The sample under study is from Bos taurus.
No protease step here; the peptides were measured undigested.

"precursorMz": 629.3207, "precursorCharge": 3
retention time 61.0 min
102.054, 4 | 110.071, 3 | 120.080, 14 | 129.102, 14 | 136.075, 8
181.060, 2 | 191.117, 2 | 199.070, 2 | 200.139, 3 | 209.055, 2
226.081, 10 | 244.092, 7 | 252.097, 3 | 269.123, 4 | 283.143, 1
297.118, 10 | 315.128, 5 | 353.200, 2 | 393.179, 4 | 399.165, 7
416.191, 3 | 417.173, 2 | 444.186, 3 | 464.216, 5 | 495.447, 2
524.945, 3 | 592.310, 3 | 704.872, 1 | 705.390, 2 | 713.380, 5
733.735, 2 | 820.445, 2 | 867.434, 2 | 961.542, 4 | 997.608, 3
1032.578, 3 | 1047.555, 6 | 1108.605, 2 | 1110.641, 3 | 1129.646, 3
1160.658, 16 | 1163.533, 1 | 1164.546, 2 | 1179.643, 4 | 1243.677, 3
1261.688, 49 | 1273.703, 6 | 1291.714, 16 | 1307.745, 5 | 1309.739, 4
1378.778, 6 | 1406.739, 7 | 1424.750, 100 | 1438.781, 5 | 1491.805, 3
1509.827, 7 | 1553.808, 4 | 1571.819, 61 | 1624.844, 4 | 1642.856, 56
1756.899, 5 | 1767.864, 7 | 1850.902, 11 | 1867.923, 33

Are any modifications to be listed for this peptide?
No modification to report.

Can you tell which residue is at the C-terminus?
Aspartate (D)

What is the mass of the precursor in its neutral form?
Using (m/z − 1.00728) × 3, the mass is 1884.940 Da.

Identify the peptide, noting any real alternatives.
ENAFYTLARDIKAKMD
Chance of being right: 99%
Not ruled out: none in contention

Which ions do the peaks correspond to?
- 393.179: y(3)
- 464.216: y(4)
- 592.310: y(5)
- 705.390: y(6)
- 353.200: y(6)²⁺
- 1047.555: y(9)
- 1261.688: y(11)
- 1424.750: y(12)
- 1571.819: y(13)
- 1642.856: y(14)
- 1756.899: y(15)
- 244.092: b(2)
- 315.128: b(3)
- 1243.677: y(11)-H2O
- 1406.739: y(12)-H2O
- 1553.808: y(13)-H2O
- 1624.844: y(14)-H2O
- 226.081: b(2)-H2O
- 297.118: b(3)-H2O
- 444.186: b(4)-H2O
- 1163.533: b(10)-H2O
- 102.054: a(1)
- 200.139: int(KA)
- 120.080: imm. F
- 136.075: imm. Y
- 1164.546: b(10)-H2O isotope

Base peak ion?
Identity of m/z 1424.750: y(12) - the last 12 residues (YTLARDIKAKMD), charge 1+.

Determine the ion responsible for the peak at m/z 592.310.
Ion y(5) is the peak at m/z 592.310: the last 5 residues (KAKMD), charge 1+.

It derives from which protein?
Ras-related protein Rab-8A (RAB8A, A4FV54), residues 159 to 174.

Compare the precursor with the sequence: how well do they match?
The calculated value is m/z 629.3207, and the resulting error is -0.1 ppm.